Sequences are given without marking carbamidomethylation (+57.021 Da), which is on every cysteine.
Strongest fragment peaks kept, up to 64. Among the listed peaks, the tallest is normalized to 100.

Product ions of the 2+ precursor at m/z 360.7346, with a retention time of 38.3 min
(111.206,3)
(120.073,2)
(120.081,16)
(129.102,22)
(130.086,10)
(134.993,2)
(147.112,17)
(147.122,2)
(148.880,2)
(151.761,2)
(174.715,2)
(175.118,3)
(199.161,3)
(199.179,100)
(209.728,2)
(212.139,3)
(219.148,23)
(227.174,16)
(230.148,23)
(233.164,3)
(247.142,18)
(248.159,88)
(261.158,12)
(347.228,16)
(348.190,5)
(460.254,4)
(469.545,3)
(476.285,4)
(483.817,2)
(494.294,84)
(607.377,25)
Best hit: LLFVTK (85%); alternatively IIFVTK (5%); alternatively ILFVTK (5%)
Chemical formula: C36H61N7O8; Calculated monoisotopic mass: 719.4582 Da; Explained intensity: 94%; Observed mass: 719.455 Da; Order not shown by the fragments: none
Peak labels, assuming the first: 120.081 (imm F), 129.102 (y1-H2O), 130.086 (y1-NH3), 147.112 (y1), 199.179 (a2), 219.148 (internal FV-CO), 227.174 (b2), 230.148 (y2-H2O), 233.164 (internal LF-CO), 247.142 (internal FV), 248.159 (y2), 261.158 (internal LF), 347.228 (y3), 348.190 (internal FVT), 476.285 (y4-H2O), 494.294 (y4), 607.377 (y5)

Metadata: The biological material was derived from Homo sapiens. Digest: trypsin. Ions fragmented via HCD.